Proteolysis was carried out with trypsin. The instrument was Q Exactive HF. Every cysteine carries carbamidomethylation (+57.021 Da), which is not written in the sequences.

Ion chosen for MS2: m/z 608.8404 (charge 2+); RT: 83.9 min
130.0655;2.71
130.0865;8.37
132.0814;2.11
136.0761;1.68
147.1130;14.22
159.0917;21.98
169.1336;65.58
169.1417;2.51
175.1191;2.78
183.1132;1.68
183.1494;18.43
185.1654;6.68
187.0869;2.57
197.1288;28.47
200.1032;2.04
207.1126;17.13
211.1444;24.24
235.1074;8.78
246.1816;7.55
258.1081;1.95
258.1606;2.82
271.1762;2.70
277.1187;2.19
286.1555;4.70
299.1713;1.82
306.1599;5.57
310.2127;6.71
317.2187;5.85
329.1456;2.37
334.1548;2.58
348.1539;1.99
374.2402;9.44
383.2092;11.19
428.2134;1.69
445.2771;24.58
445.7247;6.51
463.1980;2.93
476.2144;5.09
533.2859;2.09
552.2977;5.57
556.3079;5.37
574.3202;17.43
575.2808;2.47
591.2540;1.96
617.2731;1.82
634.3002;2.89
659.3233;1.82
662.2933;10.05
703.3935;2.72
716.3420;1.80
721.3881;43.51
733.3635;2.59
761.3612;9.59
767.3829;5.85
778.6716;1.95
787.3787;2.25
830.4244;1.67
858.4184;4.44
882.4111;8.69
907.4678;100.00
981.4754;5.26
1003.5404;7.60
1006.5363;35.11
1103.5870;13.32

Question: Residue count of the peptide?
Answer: Residues: 11.

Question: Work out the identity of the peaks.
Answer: 907.4678 -> y8 | 169.1336 -> internal PV-CO | 721.3881 -> y7 | 1006.5363 -> y9 | 197.1288 -> internal PV | 445.2771 -> y5 | 211.1444 -> b2 | 159.0917 -> Imm-W | 183.1494 -> a2 | 574.3202 -> y6 | 147.1130 -> y1 | 1103.5870 -> y10 | 383.2092 -> internal PVW | 374.2402 -> y4 | 130.0865 -> y1-NH3 | 246.1816 -> y2 | 310.2127 -> b3 | 445.7247 -> y8-NH3^2 | 317.2187 -> y3 | 552.2977 -> y10^2 | 306.1599 -> internal WF-CO | 556.3079 -> y6-H2O | 286.1555 -> internal VW | 463.1980 -> internal WFE | 258.1606 -> internal VW-CO | 334.1548 -> internal WF | 329.1456 -> internal EAGA | 277.1187 -> internal FE | 200.1032 -> internal AGA | 348.1539 -> internal FEA | 258.1081 -> internal EAG | 299.1713 -> internal AGAV | 659.3233 -> internal PVWFE

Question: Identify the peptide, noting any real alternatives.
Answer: IPVWFEAGAVK - 0.99

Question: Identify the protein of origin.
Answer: Chlorophyll a-b binding protein, chloroplastic (KK1_019110, A0A151TBT1), residues 124 to 134.